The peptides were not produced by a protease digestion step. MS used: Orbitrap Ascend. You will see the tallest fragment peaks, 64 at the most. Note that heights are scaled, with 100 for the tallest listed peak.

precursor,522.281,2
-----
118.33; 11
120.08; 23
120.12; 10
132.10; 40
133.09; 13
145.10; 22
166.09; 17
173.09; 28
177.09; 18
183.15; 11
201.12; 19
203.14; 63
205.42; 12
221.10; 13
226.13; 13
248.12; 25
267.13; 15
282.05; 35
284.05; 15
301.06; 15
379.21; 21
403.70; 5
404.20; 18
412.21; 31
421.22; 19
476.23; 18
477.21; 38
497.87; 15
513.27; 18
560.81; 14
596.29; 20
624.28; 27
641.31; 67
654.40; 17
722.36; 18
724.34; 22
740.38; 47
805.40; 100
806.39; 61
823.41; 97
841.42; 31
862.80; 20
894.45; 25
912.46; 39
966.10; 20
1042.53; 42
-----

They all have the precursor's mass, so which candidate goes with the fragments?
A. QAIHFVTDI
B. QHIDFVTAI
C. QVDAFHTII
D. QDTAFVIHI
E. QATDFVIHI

The answer is QHIDFVTAI, option B.

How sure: 99%
Fragment assignments: b7-H2O 823.41, b5 641.31, y2 203.14, b6 740.38, y1 132.10, b8 912.46, b4-NH3 477.21, b7 841.42, b7-H2O^2+ 412.21, internal TA 173.09, b5-NH3 624.28, b2-H2O 248.12, b8-H2O 894.45, F immonium 120.08, internal TA-CO 145.10, b3 379.21, internal VT 201.12, b7^2+ 421.22, p-H2O^2+ 513.27, b6-H2O 722.36, b4-H2O 476.23